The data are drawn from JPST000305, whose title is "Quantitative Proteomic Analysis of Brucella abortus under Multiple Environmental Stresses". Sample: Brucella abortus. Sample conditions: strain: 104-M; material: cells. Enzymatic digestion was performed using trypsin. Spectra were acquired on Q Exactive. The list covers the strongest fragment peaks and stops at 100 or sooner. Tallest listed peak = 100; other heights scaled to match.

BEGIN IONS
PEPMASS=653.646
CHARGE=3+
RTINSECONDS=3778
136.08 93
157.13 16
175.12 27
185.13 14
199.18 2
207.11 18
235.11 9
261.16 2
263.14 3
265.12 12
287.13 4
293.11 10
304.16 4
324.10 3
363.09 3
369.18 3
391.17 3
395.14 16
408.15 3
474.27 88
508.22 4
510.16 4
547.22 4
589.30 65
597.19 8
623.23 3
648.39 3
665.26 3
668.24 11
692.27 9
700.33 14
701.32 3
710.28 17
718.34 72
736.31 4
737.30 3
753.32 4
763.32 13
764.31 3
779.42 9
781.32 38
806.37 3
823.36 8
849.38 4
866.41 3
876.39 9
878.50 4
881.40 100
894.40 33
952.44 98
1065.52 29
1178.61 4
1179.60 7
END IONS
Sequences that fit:
#1 LASDC[Carbamidomethyl]YALLAYEDGLER | 0.99
Cleavages seen: 12 of 16
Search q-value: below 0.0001
Organism: Brucella abortus
Neutral mass: 1957.916 Da
Order taken from the database: L1-A2, S3-C5, G14-L15
Fragment matches: [(136.08, "immonium Y"), (157.13, "a2"), (175.12, "y1"), (185.13, "b2"), (207.11, "internal YA-CO"), (235.11, "internal YA"), (265.12, "internal YE-CO"), (287.13, "y2-NH3"), (293.11, "internal YE"), (304.16, "y2"), (324.10, "internal C[Carbamidomethyl]Y"), (369.18, "b4-H2O"), (395.14, "internal C[Carbamidomethyl]YA"), (474.27, "y4"), (508.22, "internal C[Carbamidomethyl]YAL"), (510.16, "internal DC[Carbamidomethyl]YA"), (547.22, "b5"), (589.30, "y5"), (692.27, "b6-H2O"), (700.33, "y6-H2O"), (701.32, "y6-NH3"), (710.28, "b6"), (718.34, "y6"), (781.32, "b7"), (866.41, "a8"), (876.39, "b8-H2O"), (881.40, "y7"), (894.40, "b8"), (952.44, "y8"), (1065.52, "y9"), (1178.61, "y10")]